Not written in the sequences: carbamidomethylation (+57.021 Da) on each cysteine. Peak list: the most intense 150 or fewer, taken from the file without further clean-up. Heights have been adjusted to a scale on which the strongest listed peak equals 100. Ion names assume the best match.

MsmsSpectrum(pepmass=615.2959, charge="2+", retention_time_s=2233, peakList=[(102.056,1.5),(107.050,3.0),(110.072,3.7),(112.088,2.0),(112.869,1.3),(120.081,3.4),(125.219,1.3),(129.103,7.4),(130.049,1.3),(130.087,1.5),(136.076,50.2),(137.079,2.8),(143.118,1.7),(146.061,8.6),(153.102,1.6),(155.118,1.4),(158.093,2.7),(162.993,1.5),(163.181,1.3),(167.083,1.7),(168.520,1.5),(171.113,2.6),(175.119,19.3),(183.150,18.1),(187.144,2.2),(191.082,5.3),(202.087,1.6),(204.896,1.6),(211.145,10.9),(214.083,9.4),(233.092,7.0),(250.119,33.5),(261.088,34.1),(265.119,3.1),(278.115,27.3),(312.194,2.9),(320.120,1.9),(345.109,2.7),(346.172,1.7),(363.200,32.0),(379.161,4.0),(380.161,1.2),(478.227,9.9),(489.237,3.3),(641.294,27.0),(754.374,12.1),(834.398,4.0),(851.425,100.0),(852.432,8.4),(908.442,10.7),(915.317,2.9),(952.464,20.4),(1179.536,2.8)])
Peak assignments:
175.12  y1
363.20  y3
478.23  y4
641.29  y5
754.37  y6
851.43  y7
952.46  y8
278.12  b2
379.16  b3
158.09  y1-NH3
346.17  y3-NH3
834.40  y7-NH3
261.09  b2-NH3
250.12  a2
183.15  internal PL-CO
211.15  internal PL
265.12  internal YT
312.19  internal TPL
489.24  internal PLYD
112.09  immonium R-NH3
136.08  immonium Y
137.08  immonium Y isotope
380.16  b3 isotope
852.43  y7 isotope
Likeliest peptide: NYTPLYDSTR
How sure: 99%
Molecular formula: C54H80N14O19
Mass error: +3.9 ppm
Bonds covered: 7 of 9
Residues the ladder does not order: N1-Y2, S8-T9

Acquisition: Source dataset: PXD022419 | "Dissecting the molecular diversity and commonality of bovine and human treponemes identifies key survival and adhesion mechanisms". Experimental condition: material: cell pellet. Protein digestion was performed with trypsin. What were the spectra measured on? Q Exactive.